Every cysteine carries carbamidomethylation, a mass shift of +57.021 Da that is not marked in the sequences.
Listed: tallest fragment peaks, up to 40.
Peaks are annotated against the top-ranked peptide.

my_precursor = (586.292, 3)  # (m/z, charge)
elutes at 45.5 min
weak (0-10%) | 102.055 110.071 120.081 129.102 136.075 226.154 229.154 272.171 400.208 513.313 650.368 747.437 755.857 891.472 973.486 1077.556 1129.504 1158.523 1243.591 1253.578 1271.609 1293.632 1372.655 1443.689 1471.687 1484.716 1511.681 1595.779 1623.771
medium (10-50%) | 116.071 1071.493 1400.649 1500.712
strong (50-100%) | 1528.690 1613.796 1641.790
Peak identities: 116.071 [y1], 229.154 [y2], 400.208 [b3], 1071.493 [b9], 1158.523 [b10], 1271.609 [b11], 1400.649 [b12], 1471.687 [b13], 1641.790 [b15], 1511.681 [b14-17], 755.857 [b14-18^2], 1623.771 [b15-18], 1372.655 [a12], 1443.689 [a13], 1613.796 [a15], 102.055 [imm(E)]
Peptide matches: {"GWRPSSREDSLEAGLP": 0.99}
Modified residues: none
Intensity explained: 61%
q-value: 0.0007
From protein: Chromogranin-A (CHGA, P10645)
Species: Homo sapiens
Precursor neutral mass: 1755.854 Da
Stretches of unproven order: G1-R3, P4-D9

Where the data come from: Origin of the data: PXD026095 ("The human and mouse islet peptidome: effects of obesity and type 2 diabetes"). The study's record names Homo sapiens and Mus musculus. Protease: none. For these measurements the instrument was Q Exactive.